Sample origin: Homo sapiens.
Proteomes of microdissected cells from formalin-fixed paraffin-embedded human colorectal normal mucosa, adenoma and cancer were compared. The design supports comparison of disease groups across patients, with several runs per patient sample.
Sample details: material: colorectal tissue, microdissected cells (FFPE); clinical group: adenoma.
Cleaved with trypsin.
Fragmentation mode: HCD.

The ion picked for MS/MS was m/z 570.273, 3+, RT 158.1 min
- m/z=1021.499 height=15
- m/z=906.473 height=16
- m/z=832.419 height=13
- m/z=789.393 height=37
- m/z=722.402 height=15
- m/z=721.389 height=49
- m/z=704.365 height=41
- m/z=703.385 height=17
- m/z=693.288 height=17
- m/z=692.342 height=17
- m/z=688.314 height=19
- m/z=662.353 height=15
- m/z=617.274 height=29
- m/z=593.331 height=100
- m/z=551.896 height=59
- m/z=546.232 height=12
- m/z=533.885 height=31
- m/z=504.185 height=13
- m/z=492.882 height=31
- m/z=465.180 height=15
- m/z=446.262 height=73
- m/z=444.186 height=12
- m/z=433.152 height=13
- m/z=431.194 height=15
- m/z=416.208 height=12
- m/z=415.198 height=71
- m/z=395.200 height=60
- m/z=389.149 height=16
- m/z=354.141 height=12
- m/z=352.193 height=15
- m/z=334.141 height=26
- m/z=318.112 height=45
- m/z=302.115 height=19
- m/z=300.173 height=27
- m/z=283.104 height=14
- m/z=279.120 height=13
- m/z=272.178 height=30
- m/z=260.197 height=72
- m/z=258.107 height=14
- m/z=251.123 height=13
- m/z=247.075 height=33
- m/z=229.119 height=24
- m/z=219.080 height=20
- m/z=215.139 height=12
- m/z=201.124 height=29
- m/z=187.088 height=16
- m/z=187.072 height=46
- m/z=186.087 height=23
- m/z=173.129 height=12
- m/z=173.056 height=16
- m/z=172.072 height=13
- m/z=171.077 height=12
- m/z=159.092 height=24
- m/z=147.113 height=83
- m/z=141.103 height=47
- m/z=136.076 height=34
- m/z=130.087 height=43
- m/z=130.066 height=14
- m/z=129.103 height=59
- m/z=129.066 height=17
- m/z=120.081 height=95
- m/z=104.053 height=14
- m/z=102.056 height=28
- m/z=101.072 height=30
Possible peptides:
- LWDMAADGQQFGEIK	99%
Chemical formula: C76H113N19O24S
Matched intensity: 66%
From protein: F-box/WD repeat-containing protein 9 (FBXW9, Q5XUX1)
Species: Homo sapiens
What each peak is:
147.113	y(1)
260.197	y(2)
446.262	y(4)
593.331	y(5)
721.389	y(6)
906.473	y(8)
1021.499	y(9)
300.173	b(2)
415.198	b(3)
617.274	b(5)
688.314	b(6)
129.103	y(1)-18
130.087	y(1)-17
703.385	y(6)-18
704.365	y(6)-17
352.193	y(6)-18^2+
832.419	y(7)-17
272.178	a(2)
173.056	internal-DG
186.087	internal-GQ
187.072	internal-AD
219.080	internal-DM-28
247.075	internal-DM
258.107	internal-AAD
302.115	internal-WD
318.112	internal-DMA
334.141	internal-FGE
389.149	internal-DMAA
433.152	internal-WDM
101.072	imm Q
102.056	imm E
104.053	imm M
120.081	imm F
159.092	imm W
Probably co-isolated: FMADIDLDPGC[Carbamidomethyl]TLNK, 3+, precursor 570.60. Ions: b(4) 465.180, y(6) 692.342, b(6) 693.288, y(7) 789.393